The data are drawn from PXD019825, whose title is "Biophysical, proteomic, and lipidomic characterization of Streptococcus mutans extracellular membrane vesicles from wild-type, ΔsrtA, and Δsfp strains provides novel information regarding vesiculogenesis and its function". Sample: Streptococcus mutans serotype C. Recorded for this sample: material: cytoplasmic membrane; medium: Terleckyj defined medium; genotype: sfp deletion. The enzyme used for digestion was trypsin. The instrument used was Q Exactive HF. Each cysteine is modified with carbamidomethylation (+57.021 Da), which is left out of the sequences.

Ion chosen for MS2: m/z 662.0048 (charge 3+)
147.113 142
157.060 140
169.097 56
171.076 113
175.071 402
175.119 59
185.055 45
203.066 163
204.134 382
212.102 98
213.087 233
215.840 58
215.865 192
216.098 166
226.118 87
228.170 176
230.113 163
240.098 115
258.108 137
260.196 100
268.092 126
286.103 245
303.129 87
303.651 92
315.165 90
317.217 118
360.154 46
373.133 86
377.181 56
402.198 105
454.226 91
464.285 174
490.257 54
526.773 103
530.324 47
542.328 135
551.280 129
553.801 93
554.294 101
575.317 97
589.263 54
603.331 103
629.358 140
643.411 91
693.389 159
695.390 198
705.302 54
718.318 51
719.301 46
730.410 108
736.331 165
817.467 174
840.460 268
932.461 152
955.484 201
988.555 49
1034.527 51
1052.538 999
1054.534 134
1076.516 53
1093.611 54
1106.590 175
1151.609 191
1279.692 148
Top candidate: DSTSSQVKVPDFTQFIGK, 99%
Formula: C88H138N22O30
Calculated monoisotopic mass: 1982.9949 Da
Bond coverage: 11 of 17
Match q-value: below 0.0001
Protein match: Glutamyl-tRNA(Gln) amidotransferase subunit A (gatA, Q8DSG5)
Location: 235-252
Residues whose order the peaks leave open: D1-S2, T3-V7, T13-Q14
Explained peaks: 147.113 = y1; 204.134 = y2; 317.217 = y3; 464.285 = y4; 693.389 = y6; 840.460 = y7; 955.484 = y8; 1052.538 = y9; 526.773 = y9(2+); 1151.609 = y10; 1279.692 = y11; 203.066 = b2; 705.302 = b7; 932.461 = b9; 575.317 = y5-NH3; 1034.527 = y9-H2O; 185.055 = b2-H2O; 286.103 = b3-H2O; 373.133 = b4-H2O; 175.071 = a2; 212.102 = internal TQ-H2O; 213.087 = internal PD; 216.098 = internal SQ; 228.170 = internal VK; 230.113 = internal TQ; 303.129 = internal SSQ; 315.165 = internal SQV; 360.154 = internal PDF; 377.181 = internal FTQ; 402.198 = internal SSQV; 589.263 = internal PDFTQ; 736.331 = internal PDFTQF